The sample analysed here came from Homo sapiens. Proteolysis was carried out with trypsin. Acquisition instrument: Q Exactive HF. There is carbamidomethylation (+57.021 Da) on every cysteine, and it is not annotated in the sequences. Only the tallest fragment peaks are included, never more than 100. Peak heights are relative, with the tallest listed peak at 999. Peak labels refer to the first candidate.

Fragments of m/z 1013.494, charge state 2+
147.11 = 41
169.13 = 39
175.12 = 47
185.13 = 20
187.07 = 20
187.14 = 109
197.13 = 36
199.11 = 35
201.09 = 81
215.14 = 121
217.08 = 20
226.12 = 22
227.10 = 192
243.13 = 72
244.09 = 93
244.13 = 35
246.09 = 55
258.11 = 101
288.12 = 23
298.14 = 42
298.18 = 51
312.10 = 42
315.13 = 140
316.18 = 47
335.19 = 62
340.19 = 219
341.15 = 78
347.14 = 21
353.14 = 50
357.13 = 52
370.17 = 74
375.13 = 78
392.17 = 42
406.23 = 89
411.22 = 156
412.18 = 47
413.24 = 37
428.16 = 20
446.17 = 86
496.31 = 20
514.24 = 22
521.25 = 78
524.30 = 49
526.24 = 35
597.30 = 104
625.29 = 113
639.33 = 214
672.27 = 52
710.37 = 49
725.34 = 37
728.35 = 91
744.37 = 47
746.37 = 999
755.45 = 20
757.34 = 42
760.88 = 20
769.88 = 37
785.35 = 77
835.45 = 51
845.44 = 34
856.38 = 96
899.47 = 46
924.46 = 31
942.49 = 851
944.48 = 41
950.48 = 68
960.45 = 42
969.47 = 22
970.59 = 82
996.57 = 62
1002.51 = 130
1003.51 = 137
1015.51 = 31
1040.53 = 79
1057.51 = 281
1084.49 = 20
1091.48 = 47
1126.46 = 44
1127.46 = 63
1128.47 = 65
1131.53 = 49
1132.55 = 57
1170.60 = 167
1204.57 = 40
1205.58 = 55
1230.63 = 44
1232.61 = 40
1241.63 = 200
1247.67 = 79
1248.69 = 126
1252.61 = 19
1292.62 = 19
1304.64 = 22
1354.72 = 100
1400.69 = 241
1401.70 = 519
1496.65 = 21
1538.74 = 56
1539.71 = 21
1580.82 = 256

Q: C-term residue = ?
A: That is lysine (K).

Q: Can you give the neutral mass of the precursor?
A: 2024.973 Da. Working: subtract the proton mass 1.00728 from the m/z, then multiply by 2.

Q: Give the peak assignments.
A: {"147.11": "y1", "335.19": "y3", "406.23": "y4", "521.25": "y5", "746.37": "y7", "845.44": "y8", "942.49": "y9", "1057.51": "y10", "1170.60": "y11", "1241.63": "y12", "1354.72": "y13", "1580.82": "y15", "246.09": "b3", "375.13": "b4", "446.17": "b5", "785.35": "b8", "856.38": "b9", "969.47": "b10", "1084.49": "b11", "728.35": "y7-H2O", "428.16": "b5-H2O", "347.14": "a4", "169.13": "int. PV-CO", "185.13": "int. LA", "187.07": "int. GE", "197.13": "int. PV", "199.11": "int. PE-CO", "201.09": "int. EA", "215.14": "int. EL-CO", "226.12": "int. PQ", "227.10": "int. PE", "243.13": "int. EL", "244.09": "int. QD", "258.11": "int. GEA", "298.14": "int. EAP", "315.13": "int. QDA", "340.19": "int. PEL", "341.15": "int. PQD", "411.22": "int. APEL", "412.18": "int. PQDA", "413.24": "int. LALD", "524.30": "int. PELAL", "639.33": "int. PELALD"}

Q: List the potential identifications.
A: MGGEAPELALDPVPQDASTK
Confidence in the match: very high, 99%